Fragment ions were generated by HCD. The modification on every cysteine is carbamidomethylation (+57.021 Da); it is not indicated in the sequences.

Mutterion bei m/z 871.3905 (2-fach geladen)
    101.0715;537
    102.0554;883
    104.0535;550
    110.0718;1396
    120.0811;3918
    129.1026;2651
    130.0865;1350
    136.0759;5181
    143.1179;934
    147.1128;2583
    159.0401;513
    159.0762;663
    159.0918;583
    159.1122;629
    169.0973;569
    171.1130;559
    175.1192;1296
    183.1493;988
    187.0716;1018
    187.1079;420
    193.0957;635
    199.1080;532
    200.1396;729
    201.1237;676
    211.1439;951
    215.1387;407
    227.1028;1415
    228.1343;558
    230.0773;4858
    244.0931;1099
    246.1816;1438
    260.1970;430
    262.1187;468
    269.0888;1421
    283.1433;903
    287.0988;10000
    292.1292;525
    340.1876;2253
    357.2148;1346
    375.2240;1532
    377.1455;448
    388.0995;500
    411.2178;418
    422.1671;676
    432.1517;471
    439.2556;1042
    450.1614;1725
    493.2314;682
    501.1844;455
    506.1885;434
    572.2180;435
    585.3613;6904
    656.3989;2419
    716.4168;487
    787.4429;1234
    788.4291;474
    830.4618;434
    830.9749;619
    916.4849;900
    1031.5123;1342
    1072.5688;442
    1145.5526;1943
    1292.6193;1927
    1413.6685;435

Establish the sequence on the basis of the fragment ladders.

Neutral mass 1740.766 Da (precursor m/z 871.3905, 2+).

y ions: C-terminus first, starting mass water plus a proton (19.018):
y1 147.1128: +128.0950 = K
y2 246.1816: +99.0688 = V
y3 375.2240: +129.0424 = E
y5 585.3613: +210.1373 = possibly L/I + P
y6 656.3989: +71.0376 = A
y7 787.4429: +131.0440 = M
y8 916.4849: +129.0420 = E
y9 1031.5123: +115.0274 = D
y10 1145.5526: +114.0403 = N
y11 1292.6193: +147.0667 = F
How far from the last y ion to MH+? 449.15 = a stretch of undetermined residues

b fragments, read from the N-terminus, starting with one proton (1.007):
b1 159.0401: +158.0328 = D with the terminal +43.01
b2 230.0773: +71.0372 = A
b3 287.0988: +57.0215 = G
b4 450.1614: +163.0626 = Y

So far the sequence reads [+43.0058]-DAGYFNDEMA[210.1373 Da]EVK, with masses in place of the unread parts.

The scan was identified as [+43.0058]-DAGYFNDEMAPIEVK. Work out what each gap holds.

PI accounts for the 210.1373 gap (calc. 210.137).
Calculated mass 1740.767 Da; observed 1740.766 Da.

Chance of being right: 0.99
Fragment ions:
287.0988: b3
585.3613: y5
136.0759: imm Y
230.0773: b2
120.0811: imm F
129.1026: y1-H2O
147.1128: y1
656.3989: y6
340.1876: int PIE
1145.5526: y10
1292.6193: y11
450.1614: b4
375.2240: y3
246.1816: y2
269.0888: b3-H2O
130.0865: y1-NH3
357.2148: y3-H2O
1031.5123: y9
787.4429: y7
439.2556: int PIEV
183.1493: int PI-CO
211.1439: int PI
916.4849: y8
102.0554: imm E
422.1671: a4
169.0973: int AP
104.0535: imm M
292.1292: int AGY
159.0401: b1
432.1517: b4-H2O
262.1187: int FN
377.1455: int FND
506.1885: int FNDE